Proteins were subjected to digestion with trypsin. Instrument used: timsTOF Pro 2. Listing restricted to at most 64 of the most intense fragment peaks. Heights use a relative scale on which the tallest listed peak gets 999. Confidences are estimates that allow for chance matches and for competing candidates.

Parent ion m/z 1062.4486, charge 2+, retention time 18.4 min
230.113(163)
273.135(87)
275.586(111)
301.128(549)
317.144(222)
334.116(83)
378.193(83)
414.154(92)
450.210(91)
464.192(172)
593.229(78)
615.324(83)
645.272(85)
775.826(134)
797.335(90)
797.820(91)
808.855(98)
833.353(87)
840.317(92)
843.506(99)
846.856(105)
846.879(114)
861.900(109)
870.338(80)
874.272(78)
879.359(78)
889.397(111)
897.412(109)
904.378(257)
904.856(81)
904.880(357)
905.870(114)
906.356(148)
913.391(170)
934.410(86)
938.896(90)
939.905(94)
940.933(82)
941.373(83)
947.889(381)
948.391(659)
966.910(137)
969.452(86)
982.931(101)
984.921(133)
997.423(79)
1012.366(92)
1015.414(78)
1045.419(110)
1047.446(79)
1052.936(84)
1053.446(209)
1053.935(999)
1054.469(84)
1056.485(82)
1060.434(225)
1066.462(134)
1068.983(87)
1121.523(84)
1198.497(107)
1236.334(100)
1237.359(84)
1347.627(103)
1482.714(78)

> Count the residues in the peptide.
Peptide length = 18 residues.

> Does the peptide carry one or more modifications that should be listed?
Yes: carbamidomethylation on C11.

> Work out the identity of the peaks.
1053.94	precursor-NH3++
948.39	b16++ iso1
301.13	b2
947.89	b16++
904.88	b15++ iso1
904.38	b15++
1060.43	y10
317.14	y3
1053.45	precursor-H2O++
464.19	b3
230.11	y2
906.36	y8
984.92	y17-H2O++
846.86	b14++
414.15	y4-H2O
450.21	int(NTHP)
797.34	b13++
938.90	b16-H2O++
273.14	a2
645.27	y6
1047.45	b8-NH3

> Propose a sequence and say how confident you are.
HYYTFNTHPGC[Carbamidomethyl]TNVDSPN, 99%

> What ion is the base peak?
m/z 1053.935 is precursor-NH3++: the whole peptide after loss of ammonia.